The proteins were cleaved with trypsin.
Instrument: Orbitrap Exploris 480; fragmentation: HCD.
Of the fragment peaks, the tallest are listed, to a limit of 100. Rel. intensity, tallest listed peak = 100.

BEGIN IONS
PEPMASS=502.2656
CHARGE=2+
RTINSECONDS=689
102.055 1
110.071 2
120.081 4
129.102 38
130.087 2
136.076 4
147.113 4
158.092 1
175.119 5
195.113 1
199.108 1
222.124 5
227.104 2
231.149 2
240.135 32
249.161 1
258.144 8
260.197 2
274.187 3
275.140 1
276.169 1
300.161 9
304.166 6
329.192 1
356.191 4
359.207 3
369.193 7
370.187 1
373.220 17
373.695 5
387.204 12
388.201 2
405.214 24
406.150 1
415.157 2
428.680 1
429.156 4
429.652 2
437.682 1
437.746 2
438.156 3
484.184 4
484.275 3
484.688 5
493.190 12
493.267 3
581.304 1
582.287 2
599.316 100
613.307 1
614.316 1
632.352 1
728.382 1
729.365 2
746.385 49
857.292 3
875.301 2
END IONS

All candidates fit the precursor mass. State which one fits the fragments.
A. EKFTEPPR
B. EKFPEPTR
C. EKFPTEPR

B
In terms of matched b and y ions, the counts are 8 for A, 10 for B and 8 for C.

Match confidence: near certain, 99%
Ions assigned: 102.055 -> a1, 120.081 -> F immonium, 158.092 -> y1-NH3, 175.119 -> y1, 199.108 -> internal PT, 227.104 -> internal PE, 240.135 -> b2-H2O, 258.144 -> b2, 276.169 -> y2, 300.161 -> y5²⁺, 356.191 -> y3-NH3, 373.220 -> y3, 373.695 -> y6²⁺, 387.204 -> b3-H2O, 405.214 -> b3, 437.746 -> y7²⁺, 581.304 -> y5-H2O, 582.287 -> y5-NH3, 599.316 -> y5, 729.365 -> y6-NH3, 746.385 -> y6